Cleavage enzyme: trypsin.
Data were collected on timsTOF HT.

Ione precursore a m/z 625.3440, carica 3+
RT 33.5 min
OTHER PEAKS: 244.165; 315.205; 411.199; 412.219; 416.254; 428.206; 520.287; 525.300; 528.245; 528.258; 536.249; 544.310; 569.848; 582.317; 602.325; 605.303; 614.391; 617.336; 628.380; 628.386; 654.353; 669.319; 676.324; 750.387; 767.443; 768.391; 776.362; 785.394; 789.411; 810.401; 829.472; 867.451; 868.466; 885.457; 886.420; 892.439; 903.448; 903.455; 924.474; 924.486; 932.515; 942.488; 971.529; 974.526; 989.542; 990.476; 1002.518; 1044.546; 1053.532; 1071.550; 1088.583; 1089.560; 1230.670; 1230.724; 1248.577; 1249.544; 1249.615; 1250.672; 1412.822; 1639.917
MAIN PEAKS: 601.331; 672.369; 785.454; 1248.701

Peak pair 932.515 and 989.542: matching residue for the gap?
Delta = 57.027; match: glycine (G) (residue mass 57.021).

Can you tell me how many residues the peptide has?
Its length is 19 residues.

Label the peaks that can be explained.
244.165 is y2 +PK | 315.205 is y3 +A | 416.254 is y4 +T | 544.310 is y5 +Q | 601.331 is y6 +G | 672.369 is y7 +A | 785.454 is y8 +I | 932.515 is y9 +F | 989.542 is y10 +G | 1412.822 is y14 | 829.472 is y17++ +GST | 885.457 is b9 | 942.488 is b10 +G | 1089.560 is b11 +F | 654.353 is y7-H2O | 767.443 is y8-H2O | 971.529 is y10-H2O | 1639.917 is y17-H2O | 669.319 is b7-H2O | 768.391 is b8-H2O | 867.451 is b9-H2O | 924.474 is b10-H2O | 1071.550 is b11-H2O

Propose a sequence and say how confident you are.
ESGSTKPVVGFIAGQTAPK
How sure: 0.99
Could also be: nothing close

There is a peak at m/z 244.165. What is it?
m/z 244.165 represents y2, namely the last 2 residues (PK), charge 1+.

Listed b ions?
b9, b10 and b11.

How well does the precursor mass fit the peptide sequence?
m/z calculated: 625.3388. Resulting error: +8.3 ppm.